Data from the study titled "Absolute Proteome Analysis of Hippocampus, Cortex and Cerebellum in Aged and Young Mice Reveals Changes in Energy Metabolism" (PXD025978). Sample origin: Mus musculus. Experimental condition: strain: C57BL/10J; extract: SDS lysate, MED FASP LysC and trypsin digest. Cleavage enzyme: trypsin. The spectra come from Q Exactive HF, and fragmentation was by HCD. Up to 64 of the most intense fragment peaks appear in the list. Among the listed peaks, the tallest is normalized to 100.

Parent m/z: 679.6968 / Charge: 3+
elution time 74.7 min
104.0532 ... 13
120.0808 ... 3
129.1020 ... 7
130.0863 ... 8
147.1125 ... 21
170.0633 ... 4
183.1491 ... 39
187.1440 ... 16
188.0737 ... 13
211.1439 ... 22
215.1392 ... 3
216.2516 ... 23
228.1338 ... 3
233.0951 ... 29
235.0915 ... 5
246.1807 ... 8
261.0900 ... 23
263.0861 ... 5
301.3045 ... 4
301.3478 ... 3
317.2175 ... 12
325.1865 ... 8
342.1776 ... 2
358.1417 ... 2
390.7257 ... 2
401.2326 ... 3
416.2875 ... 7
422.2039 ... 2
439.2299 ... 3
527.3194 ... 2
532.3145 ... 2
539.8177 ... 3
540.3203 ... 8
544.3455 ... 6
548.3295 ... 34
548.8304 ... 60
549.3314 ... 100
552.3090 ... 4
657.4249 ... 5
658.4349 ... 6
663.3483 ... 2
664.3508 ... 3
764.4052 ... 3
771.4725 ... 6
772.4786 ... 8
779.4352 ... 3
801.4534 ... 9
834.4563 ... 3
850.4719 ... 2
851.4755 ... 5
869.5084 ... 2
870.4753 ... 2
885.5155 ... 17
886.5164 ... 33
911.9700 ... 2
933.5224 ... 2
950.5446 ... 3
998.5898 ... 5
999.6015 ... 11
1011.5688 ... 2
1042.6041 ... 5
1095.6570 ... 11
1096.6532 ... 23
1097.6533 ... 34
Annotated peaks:
104.0532 → immonium M
129.1020 → y1-H2O
130.0863 → y1-NH3
147.1125 → y1
187.1440 → a2
215.1392 → b2
401.2326 → y8 2+
532.3145 → y5
801.4534 → y8
911.9700 → y19 2+
1042.6041 → y11
Potential peptides:
  TIGSTYMAAVGLAPTAGTRAK - probable
Modified residues: none
Molecular formula: C88H149N25O28S
Monoisotopic mass: 2036.0725 Da
Error: -1.9 ppm
Share of listed intensity explained: 12%
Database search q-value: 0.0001
From protein: Adenylate cyclase type 1 (Adcy1, O88444)
Residues the ladder does not order: T1-I2, G3-V10, G11-A13, P14-A16, G17-A20
Likely also present: MEPLNNLQVAVK/2 at m/z 678.37, with y2 246.1807, b2 261.0900, y3 317.2175, b3 358.1417, y4 416.2875, y5 544.3455, y6 657.4249, y7 771.4725, y8 885.5155, y10 1095.6570